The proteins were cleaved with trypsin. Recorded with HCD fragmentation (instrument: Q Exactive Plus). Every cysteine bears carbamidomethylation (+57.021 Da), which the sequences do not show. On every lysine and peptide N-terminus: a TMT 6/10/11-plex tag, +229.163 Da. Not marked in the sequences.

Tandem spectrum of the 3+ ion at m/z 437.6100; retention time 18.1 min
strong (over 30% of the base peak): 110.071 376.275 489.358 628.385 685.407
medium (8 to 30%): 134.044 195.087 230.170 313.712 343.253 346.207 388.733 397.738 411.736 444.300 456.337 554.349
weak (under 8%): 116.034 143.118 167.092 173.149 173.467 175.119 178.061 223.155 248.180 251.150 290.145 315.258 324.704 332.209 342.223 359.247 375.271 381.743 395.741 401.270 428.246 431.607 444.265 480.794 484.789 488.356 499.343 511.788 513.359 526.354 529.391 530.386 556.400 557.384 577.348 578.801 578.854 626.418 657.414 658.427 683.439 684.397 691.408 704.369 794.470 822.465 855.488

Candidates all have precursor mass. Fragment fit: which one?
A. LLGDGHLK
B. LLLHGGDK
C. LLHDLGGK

Answer: A, LLGDGHLK. Matched ions (b and y): 16 for A, 6 for B and 6 for C.

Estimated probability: 99%
Fragment annotation: 376.275 y1 | 489.358 y2 | 626.418 y3 | 313.712 y3++ | 683.439 y4 | 342.223 y4++ | 855.488 y6 | 428.246 y6++ | 484.789 y7++ | 343.253 b1 | 456.337 b2 | 513.359 b3 | 628.385 b4 | 685.407 b5 | 822.465 b6 | 411.736 b6++ | 359.247 y1-NH3 | 315.258 a1 | 657.414 a5 | 794.470 a6 | 431.607 precursor-H2O+++ | 167.092 GH-CO internal | 195.087 GH internal | 223.155 HL-CO internal | 251.150 HL internal | 110.071 immonium H | 230.170 tag ion